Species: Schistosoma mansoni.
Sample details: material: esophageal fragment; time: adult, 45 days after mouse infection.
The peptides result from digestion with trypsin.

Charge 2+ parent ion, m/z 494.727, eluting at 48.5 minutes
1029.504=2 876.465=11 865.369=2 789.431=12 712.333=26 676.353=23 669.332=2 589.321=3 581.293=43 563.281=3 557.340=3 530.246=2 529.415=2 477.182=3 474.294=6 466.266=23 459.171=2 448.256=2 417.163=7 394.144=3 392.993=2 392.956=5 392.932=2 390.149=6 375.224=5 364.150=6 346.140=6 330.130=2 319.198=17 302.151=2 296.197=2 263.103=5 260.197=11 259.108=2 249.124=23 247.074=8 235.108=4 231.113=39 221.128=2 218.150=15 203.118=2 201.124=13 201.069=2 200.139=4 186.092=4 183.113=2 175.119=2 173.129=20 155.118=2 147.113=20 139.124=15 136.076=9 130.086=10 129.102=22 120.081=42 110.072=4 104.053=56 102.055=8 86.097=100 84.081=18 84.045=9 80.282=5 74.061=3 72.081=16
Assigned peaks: {"y1": 147.113, "y2": 218.150, "y3": 319.198, "y4": 466.266, "y5": 581.293, "y6": 712.333, "y1-H2O": 129.102, "y1-NH3": 130.086, "y2-H2O": 200.139, "y2-NH3": 201.124, "y4-H2O": 448.256, "y5-H2O": 563.281, "b2-H2O": 259.108, "b3-H2O": 390.149, "a1": 102.055, "a2": 249.124, "internal DF-CO": 235.108, "internal MD": 247.074, "internal DF": 263.103, "internal DFT-H2O": 346.140, "internal DFT": 364.150, "internal FMD": 394.144, "imm(T)": 74.061, "imm(E-H2O)": 84.045, "imm(K-NH3)": 84.081, "imm(M)": 104.053, "imm(F)": 120.081}
Potential peptides:
1) EFMDFTAK, probability 0.99
PTMs: none
Elemental formula: C45H65N9O14S
Share of listed intensity explained: 54%
Bond coverage: 6 of 7
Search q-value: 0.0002
Source protein: Putative snare protein ykt6 (G4VBI3)
Position in protein: 38-45
Protein's organism: Schistosoma mansoni
Measured neutral mass: 987.439 Da
Order not fixed by the main ion series: E1-F2
Another precursor seems to contribute: LSISDVDLK (2+), giving y2 260.197, y3 375.224, y4 474.294, y5 589.321, y6 676.353, y7 789.431, y8 876.465